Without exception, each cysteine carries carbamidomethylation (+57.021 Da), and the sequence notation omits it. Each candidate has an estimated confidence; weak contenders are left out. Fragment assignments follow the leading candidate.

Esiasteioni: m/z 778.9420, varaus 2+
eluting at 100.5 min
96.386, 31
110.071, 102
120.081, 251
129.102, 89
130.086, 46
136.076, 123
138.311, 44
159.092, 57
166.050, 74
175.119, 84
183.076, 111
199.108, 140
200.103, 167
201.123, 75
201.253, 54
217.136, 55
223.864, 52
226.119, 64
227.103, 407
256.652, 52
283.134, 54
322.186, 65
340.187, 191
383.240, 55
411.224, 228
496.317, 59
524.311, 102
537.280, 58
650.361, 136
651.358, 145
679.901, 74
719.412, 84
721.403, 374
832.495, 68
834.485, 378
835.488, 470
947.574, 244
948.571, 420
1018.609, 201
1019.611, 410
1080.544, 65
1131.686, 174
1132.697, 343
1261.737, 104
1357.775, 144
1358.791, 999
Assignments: 175.119 y1 +R; 322.186 y2 +F; 537.280 y4 +NT; 650.361 y5 +I; 721.403 y6 +A; 834.485 y7 +L; 947.574 y8 +I; 1018.609 y9 +A; 1131.686 y10 +L; 1357.775 y12 +PE; 200.103 b2 +AQ; 183.076 b2-NH3; 340.187 PEL internal; 411.224 PELA internal; 524.311 PELAI internal; 120.081 imm. F
Sequence: AQPELAILAINTFR [secure]
PTMs: none
Formula: C71H117N19O20
Backbone bonds with an ion: 10 of 13
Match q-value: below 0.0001
Protein's organism: Toxoplasma gondii
Observed mass: 1555.869 Da

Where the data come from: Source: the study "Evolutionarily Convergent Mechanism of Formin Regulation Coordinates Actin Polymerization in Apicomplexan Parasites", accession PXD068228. The sample analysed here came from Toxoplasma gondii ME49. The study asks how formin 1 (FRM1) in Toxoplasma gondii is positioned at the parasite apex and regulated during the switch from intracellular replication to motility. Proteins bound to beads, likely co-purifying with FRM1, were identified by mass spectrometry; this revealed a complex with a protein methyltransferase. The sample: strain: ME49; extract: in-gel tryptic digest. Protease: trypsin. The instrument in this experiment was Orbitrap Eclipse.